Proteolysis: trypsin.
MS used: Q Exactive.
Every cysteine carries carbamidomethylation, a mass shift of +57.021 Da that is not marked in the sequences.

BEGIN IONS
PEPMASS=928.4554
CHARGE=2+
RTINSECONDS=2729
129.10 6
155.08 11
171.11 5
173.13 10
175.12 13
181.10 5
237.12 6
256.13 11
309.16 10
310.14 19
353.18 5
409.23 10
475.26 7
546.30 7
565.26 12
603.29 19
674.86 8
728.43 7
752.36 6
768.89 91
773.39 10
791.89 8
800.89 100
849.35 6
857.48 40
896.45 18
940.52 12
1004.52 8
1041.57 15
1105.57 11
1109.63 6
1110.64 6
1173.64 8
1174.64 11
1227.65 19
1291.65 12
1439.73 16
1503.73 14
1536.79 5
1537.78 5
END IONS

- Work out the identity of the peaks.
  - b2, 155.08
- y1, 175.12
- b3, 256.13
- internal PPD, 310.14
- b4, 353.18
- y5, 475.26
- y6, 546.30
- b6, 565.26
- y14++, 752.36
- y15-CH4SO++, 768.89
- y15-H2O++, 791.89
- y15++, 800.89
- y9, 857.48
- precursor-CH4SO++, 896.45
- y10-CH4SO, 940.52
- y10, 1004.52
- y11-CH4SO, 1041.57
- y11, 1105.57
- y12-CH4SO, 1227.65
- y12, 1291.65
- y14-CH4SO, 1439.73
- y14, 1503.73
- y15-CH4SO, 1536.79
- y15-CH4SO 13C, 1537.78

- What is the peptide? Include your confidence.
  - PGTPPDWTM[+15.9949]PTLAGGSVR, probability 99%

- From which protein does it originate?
  Acetyltransferase (FRAAL4370, Q0RHL4), residues 2 to 19.

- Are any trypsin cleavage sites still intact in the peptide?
  Zero missed sites.

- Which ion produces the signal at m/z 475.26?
  The ion y5 gives the peak at m/z 475.26; it corresponds to the last 5 residues (GGSVR), charge 1+.